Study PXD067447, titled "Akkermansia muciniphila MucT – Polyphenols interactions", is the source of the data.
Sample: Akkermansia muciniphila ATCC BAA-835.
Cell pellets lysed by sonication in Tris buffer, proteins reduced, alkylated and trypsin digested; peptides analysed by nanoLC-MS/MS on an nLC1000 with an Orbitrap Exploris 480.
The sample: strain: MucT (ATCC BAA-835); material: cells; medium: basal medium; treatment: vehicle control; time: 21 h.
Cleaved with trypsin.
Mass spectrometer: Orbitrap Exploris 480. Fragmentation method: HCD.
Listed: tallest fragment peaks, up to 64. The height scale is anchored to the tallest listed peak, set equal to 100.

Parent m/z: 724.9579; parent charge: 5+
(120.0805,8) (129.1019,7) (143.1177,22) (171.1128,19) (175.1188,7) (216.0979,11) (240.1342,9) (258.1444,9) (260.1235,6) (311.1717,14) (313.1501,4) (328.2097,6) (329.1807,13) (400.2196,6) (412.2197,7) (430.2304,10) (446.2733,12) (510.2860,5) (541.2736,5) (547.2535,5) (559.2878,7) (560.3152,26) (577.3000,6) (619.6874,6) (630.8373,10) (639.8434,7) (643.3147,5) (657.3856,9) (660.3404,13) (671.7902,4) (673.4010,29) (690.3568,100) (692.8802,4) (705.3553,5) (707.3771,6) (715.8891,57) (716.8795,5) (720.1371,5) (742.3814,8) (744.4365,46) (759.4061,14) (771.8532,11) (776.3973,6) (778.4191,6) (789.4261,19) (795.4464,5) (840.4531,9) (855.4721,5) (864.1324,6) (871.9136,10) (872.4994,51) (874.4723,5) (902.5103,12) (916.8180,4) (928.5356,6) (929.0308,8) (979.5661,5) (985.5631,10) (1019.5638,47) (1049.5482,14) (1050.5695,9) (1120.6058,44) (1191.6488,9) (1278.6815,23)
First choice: LLHTDFHALKEAGVQSMSLSLDGAHESTHDAFR
Conf.: 0.60
Not ruled out: none of these 0.40
Measured neutral mass: 3619.753 Da
Fragment matches:
(120.0805,8) [Imm-F] (129.1019,7) [none] (143.1177,22) [none] (171.1128,19) [none] (175.1188,7) [y1] (216.0979,11) [none] (240.1342,9) [none] (258.1444,9) [none] (260.1235,6) [none] (311.1717,14) [none] (313.1501,4) [none] (328.2097,6) [none] (329.1807,13) [none] (400.2196,6) [none] (412.2197,7) [none] (430.2304,10) [none] (446.2733,12) [none] (510.2860,5) [none] (541.2736,5) [none] (547.2535,5) [none] (559.2878,7) [none] (560.3152,26) [none] (577.3000,6) [none] (619.6874,6) [none] (630.8373,10) [none] (639.8434,7) [none] (643.3147,5) [none] (657.3856,9) [none] (660.3404,13) [none] (671.7902,4) [y12²⁺] (673.4010,29) [none] (690.3568,100) [none] (692.8802,4) [none] (705.3553,5) [none] (707.3771,6) [none] (715.8891,57) [none] (716.8795,5) [none] (720.1371,5) [none] (742.3814,8) [none] (744.4365,46) [none] (759.4061,14) [none] (771.8532,11) [y14²⁺] (776.3973,6) [none] (778.4191,6) [none] (789.4261,19) [none] (795.4464,5) [none] (840.4531,9) [none] (855.4721,5) [none] (864.1324,6) [none] (871.9136,10) [y16²⁺] (872.4994,51) [none] (874.4723,5) [b16²⁺] (902.5103,12) [none] (916.8180,4) [none] (928.5356,6) [none] (929.0308,8) [none] (979.5661,5) [none] (985.5631,10) [none] (1019.5638,47) [none] (1049.5482,14) [none] (1050.5695,9) [none] (1120.6058,44) [none] (1191.6488,9) [none] (1278.6815,23) [none]
Apparently also in the isolation window: TNLAM(+15.99)LVPPASYR [z=2] - 216.0979 -> b2 | 329.1807 -> b3 | 400.2196 -> b4 | 547.2535 -> b5 | 660.3404 -> b6 | 690.3568 -> y6 | 759.4061 -> b7 | 789.4261 -> y7 | 902.5103 -> y8 | 1049.5482 -> y9